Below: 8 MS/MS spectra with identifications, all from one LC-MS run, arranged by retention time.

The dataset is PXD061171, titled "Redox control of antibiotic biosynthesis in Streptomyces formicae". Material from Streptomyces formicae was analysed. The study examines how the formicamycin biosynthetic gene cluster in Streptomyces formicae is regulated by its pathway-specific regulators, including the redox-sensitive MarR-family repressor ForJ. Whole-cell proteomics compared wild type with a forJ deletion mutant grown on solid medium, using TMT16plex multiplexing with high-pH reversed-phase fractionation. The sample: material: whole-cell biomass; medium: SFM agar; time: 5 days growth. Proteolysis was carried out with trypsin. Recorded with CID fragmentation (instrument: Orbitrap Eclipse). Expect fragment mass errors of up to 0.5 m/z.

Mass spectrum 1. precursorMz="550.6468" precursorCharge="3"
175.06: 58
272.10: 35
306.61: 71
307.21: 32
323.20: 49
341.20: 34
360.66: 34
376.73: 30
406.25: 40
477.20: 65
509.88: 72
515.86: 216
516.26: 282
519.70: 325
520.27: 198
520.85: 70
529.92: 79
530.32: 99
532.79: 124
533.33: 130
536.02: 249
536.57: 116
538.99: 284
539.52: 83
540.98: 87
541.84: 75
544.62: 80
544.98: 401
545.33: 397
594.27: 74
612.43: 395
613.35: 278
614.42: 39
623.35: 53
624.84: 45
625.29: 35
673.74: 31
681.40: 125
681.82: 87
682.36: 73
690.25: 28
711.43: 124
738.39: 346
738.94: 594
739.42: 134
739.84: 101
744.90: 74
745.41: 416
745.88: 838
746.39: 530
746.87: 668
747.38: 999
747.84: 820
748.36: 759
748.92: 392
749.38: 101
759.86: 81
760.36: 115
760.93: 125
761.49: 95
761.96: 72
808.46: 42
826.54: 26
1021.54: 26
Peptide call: [+304.2071]-TSTSGSGRPLLNR
Posterior probability: 0.99
Next best: none found
Ion assignments:
175.06: y1
612.43: y5
406.25: b1
594.27: b3
519.70: b8²⁺
624.84: b10²⁺
681.82: b11²⁺
272.10: y2-NH3
1021.54: b8-NH3
738.39: b5 or b12²⁺
544.98: parent-H2O³⁺

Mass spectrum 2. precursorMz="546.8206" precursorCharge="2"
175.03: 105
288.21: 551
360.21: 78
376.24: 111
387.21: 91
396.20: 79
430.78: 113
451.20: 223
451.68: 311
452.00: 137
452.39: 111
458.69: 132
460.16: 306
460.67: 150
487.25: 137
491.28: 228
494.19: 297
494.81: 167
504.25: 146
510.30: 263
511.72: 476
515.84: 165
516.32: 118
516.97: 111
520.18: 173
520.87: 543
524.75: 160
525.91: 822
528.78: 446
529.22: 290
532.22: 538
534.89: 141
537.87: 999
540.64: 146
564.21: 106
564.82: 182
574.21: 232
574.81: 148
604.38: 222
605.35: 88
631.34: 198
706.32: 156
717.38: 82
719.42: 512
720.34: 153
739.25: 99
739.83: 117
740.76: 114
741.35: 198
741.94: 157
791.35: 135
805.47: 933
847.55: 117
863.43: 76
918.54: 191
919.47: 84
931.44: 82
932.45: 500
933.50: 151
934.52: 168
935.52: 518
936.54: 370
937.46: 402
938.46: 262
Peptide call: [+304.2071]-AGATAELR
Posterior probability: 0.90
Next best: none found
Ion assignments:
175.03: y1
288.21: y2
717.38: y7
376.24: b1
504.25: b3
805.47: b6
918.54: b7
537.87: parent-H2O²⁺
919.47: b7+i

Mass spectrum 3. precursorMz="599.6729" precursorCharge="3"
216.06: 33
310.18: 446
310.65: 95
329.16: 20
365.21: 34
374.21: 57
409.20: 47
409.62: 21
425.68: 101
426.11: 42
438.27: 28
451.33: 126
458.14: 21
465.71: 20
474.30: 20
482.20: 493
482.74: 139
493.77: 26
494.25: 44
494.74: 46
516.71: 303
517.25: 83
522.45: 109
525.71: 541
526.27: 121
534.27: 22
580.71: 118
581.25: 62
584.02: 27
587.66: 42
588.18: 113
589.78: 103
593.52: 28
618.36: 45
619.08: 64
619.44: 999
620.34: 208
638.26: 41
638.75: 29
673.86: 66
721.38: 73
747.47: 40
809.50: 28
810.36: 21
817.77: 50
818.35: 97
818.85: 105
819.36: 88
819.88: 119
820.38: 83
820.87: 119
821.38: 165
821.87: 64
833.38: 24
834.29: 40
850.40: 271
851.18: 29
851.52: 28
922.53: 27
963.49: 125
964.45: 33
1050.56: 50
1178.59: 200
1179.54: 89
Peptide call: [+304.2071]-DMGIELSQPAK[+304.2071]
Posterior probability: 0.99
Next best: none found
Ion assignments:
451.33: y1
522.45: y2
619.44: y3
310.18: y3²⁺
747.47: y4
374.21: y4²⁺
474.30: y6²⁺
721.38: b4
850.40: b5
425.68: b5²⁺
963.49: b6
482.20: b6²⁺
1050.56: b7
525.71: b7²⁺
1178.59: b8
589.78: b8²⁺
638.26: b9²⁺
673.86: b10²⁺
516.71: b7-H2O²⁺
580.71: b8-H2O²⁺
620.34: y3+i
964.45: b6+i
1179.54: b8+i

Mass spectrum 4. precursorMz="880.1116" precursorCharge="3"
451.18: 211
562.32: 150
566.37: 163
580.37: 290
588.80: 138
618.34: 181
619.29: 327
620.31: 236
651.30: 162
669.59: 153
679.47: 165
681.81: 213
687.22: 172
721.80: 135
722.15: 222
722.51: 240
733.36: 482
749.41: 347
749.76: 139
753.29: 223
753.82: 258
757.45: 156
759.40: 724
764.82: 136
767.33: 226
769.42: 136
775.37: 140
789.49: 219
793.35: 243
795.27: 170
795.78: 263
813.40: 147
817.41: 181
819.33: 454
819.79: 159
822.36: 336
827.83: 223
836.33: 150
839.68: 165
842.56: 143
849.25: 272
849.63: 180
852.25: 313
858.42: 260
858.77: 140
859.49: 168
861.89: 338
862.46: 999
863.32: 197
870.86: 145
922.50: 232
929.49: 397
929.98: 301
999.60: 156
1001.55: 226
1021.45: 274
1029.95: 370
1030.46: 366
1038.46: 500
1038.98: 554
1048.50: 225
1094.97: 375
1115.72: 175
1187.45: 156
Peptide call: [+304.2071]-SPPVQYFDDEAYENVEK[+304.2071]
Posterior probability: 0.90
Next best: none found
Ion assignments:
451.18: y1
580.37: y2
679.47: y3
793.35: y4
922.50: y5
813.40: b5
1029.95: b15²⁺
1094.97: b16²⁺
562.32: y2-H2O or b7²⁺

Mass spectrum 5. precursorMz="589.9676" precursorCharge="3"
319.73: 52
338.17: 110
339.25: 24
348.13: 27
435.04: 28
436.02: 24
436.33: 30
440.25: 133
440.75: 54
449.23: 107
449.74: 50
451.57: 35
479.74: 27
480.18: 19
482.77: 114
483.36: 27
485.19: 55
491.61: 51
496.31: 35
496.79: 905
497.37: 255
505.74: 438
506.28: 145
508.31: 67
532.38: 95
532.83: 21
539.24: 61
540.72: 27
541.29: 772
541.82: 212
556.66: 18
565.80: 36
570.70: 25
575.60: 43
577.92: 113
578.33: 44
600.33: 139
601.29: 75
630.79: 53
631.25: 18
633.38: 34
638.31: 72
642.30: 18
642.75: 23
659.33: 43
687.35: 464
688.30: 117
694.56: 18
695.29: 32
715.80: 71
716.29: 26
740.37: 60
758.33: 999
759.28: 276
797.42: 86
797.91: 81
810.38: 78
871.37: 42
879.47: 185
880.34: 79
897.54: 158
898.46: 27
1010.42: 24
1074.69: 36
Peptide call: [+304.2071]-AYVGDSIASDFYR
Posterior probability: 0.99
Next best: none found
Ion assignments:
338.17: y2
485.19: y3
600.33: y4
687.35: y5
758.33: y6
871.37: y7
436.33: y7²⁺
479.74: y8²⁺
565.80: y10²⁺
539.24: b2
638.31: b3
695.29: b4
810.38: b5
897.54: b6
449.23: b6²⁺
1010.42: b7
505.74: b7²⁺
541.29: b8²⁺
715.80: b11²⁺
797.42: b12²⁺
879.47: b6-H2O
440.25: b6-H2O²⁺
496.79: b7-H2O²⁺
532.38: b8-H2O²⁺
688.30: y5+i
759.28: y6+i
880.34: b6-H2O+i
898.46: b6+i

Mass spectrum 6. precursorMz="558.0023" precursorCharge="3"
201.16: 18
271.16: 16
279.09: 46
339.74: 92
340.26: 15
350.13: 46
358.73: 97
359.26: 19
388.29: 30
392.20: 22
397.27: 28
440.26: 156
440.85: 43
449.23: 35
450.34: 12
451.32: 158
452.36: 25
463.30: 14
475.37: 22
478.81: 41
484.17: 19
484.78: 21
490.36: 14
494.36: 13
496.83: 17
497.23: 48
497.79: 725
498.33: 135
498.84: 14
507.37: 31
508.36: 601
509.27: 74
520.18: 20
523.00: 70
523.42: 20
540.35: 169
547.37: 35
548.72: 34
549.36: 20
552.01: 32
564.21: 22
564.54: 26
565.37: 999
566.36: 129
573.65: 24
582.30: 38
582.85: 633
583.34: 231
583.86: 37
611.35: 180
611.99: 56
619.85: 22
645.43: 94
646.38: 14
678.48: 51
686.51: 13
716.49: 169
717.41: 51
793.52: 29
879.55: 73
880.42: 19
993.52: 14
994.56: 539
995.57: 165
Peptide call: [+304.2071]-GIGLAYDIGGK[+304.2071]
Posterior probability: 0.99
Next best: none found
Ion assignments:
451.32: y1
508.36: y2
565.37: y3
678.48: y4
339.74: y4²⁺
793.52: y5
397.27: y5²⁺
478.81: y6²⁺
475.37: b2
645.43: b4
716.49: b5
358.73: b5²⁺
879.55: b6
440.26: b6²⁺
994.56: b7
497.79: b7²⁺
582.85: b9²⁺
611.35: b10²⁺
547.37: y3-H2O
388.29: y5-H2O²⁺
452.36: y1+i
509.27: y2+i
566.36: y3+i
646.38: b4+i
717.41: b5+i
880.42: b6+i
995.57: b7+i

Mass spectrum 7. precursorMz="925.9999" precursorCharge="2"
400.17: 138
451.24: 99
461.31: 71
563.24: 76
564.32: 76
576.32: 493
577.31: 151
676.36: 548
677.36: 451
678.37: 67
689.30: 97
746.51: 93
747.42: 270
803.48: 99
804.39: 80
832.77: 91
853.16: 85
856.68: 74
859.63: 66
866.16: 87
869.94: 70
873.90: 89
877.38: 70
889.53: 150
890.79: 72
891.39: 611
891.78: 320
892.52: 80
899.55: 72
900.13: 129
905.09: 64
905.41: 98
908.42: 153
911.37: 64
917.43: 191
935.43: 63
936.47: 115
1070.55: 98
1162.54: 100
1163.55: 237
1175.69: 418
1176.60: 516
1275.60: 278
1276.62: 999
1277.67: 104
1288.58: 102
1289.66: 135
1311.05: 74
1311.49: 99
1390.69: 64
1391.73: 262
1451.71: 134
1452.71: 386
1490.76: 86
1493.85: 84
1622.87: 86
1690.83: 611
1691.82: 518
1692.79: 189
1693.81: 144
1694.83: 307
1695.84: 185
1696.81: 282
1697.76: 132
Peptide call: [+304.2071]-GVDLGGIGSDLYPAGR
Posterior probability: 0.99
Next best: none found
Ion assignments:
400.17: y4
563.24: y5
676.36: y6
935.43: y9
1162.54: y12
1275.60: y13
1390.69: y14
461.31: b2
576.32: b3
689.30: b4
746.51: b5
803.48: b6
1175.69: b10
1288.58: b11
1451.71: b12
899.55: b7-NH3
577.31: b3+i

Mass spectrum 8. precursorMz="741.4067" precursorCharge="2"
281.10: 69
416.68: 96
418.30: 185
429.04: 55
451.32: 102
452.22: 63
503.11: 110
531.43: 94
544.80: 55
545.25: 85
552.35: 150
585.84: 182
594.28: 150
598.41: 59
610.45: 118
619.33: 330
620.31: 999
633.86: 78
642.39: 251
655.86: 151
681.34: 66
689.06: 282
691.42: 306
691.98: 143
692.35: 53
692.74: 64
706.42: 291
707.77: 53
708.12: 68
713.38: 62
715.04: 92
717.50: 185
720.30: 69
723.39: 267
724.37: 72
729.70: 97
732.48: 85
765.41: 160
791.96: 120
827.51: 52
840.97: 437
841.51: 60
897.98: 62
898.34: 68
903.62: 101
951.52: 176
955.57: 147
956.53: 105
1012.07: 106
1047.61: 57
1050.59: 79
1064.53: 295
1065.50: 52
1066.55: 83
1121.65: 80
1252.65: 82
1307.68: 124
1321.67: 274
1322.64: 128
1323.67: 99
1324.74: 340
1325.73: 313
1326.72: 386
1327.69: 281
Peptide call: [+304.2071]-LLGEWFAGER
Posterior probability: 0.90
Next best: none found
Ion assignments:
765.41: y6
951.52: y8
1064.53: y9
418.30: b1
531.43: b2
717.50: b4
903.62: b5
1050.59: b6
1121.65: b7
1307.68: b9
1047.61: y9-NH3
732.48: parent-H2O²⁺
1065.50: y9+i